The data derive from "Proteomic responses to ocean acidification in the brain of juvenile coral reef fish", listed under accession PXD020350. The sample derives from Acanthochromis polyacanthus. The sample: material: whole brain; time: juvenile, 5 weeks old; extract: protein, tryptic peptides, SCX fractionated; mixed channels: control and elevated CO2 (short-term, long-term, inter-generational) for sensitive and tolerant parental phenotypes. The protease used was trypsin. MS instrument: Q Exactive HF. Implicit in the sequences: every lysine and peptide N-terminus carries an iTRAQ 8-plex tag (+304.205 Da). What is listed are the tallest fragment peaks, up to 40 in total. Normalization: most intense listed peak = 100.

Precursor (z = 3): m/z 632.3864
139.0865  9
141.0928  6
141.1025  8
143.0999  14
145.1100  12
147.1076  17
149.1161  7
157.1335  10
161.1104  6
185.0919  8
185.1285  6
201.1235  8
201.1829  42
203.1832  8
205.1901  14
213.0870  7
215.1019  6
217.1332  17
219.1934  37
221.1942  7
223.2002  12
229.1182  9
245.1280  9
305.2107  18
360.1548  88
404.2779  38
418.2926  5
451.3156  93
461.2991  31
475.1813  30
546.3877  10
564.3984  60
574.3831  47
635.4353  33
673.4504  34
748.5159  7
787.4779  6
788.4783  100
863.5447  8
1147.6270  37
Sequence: VGIVDPFDLALK
Chance of being right: 99%
Bonds covered: 10 of 11
Protein: Arsenite methyltransferase (A0A3Q1GGK5)
Protein's organism: Acanthochromis polyacanthus
Neutral mass: 1894.137 Da
Residues whose order the peaks leave open: P6-F7
Assigned peaks:
  788.4783 b5
  451.3156 y1
  360.1548 int. DPF
  564.3984 y2
  574.3831 b3
  404.2779 b1
  1147.6270 b8
  673.4504 b4
  635.4353 y3
  461.2991 b2
  475.1813 int. DPFD
  305.2107 tag ion
  217.1332 int. PF-CO
  546.3877 a3
  157.1335 int. LA-CO
  229.1182 int. DL
  245.1280 int. PF
  201.1235 int. DL-CO
  863.5447 y5
  185.0919 int. DP-CO
  213.0870 int. DP
  748.5159 y4
  185.1285 int. LA
  215.1019 int. VD